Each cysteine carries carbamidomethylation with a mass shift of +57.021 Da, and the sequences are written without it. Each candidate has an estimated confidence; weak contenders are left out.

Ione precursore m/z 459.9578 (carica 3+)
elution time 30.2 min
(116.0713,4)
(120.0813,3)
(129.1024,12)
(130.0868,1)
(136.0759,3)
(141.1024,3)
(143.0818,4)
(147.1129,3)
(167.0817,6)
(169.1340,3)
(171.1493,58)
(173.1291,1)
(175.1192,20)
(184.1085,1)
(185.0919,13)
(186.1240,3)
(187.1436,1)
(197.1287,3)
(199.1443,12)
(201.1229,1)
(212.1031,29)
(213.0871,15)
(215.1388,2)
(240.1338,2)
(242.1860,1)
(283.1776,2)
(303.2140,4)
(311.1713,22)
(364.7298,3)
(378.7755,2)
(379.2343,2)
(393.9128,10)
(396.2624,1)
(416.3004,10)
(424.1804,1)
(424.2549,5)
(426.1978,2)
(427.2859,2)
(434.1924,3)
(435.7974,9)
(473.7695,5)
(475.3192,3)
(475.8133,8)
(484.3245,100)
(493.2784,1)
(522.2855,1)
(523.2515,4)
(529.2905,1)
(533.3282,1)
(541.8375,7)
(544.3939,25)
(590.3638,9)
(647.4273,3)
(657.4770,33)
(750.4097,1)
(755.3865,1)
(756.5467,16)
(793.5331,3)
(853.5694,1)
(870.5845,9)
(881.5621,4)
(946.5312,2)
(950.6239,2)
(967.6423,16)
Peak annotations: 175.1192 (y1+ +R); 303.2140 (y2+ +K); 416.3004 (y3+ +L); 544.3939 (y4+ +K); 657.4770 (y5+ +I); 756.5467 (y6+ +V); 378.7755 (y6++); 870.5845 (y7+ +N); 435.7974 (y7++); 967.6423 (y8+ +P); 484.3245 (y8++); 541.8375 (y9++ +D); 590.3638 (y10++ +P); 393.9128 (y10+++); 199.1443 (b2+ +VV); 853.5694 (y7-NH3+); 427.2859 (y7-NH3++); 950.6239 (y8-NH3+); 475.8133 (y8-NH3++); 533.3282 (y9-NH3++); 171.1493 (a2+); 169.1340 (int VP-CO); 184.1085 (int PN-CO); 185.0919 (int PD-CO); 197.1287 (int VP); 212.1031 (int PN); 213.0871 (int PD); 242.1860 (int IK); 311.1713 (int PNV); 424.1804 (int PDPN); 424.2549 (int PNVI); 426.1978 (int DPNV); 523.2515 (int PDPNV)
Hits:
- VVPDPNVIKLKR | confident, 99%
PTMs: none | Elemental formula: C63H112N18O16 | Bond coverage: 10 of 11 | Order taken from the database: none

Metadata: Source organism: Homo sapiens. Peptides were generated by digestion with trypsin. Precursors were fragmented using HCD.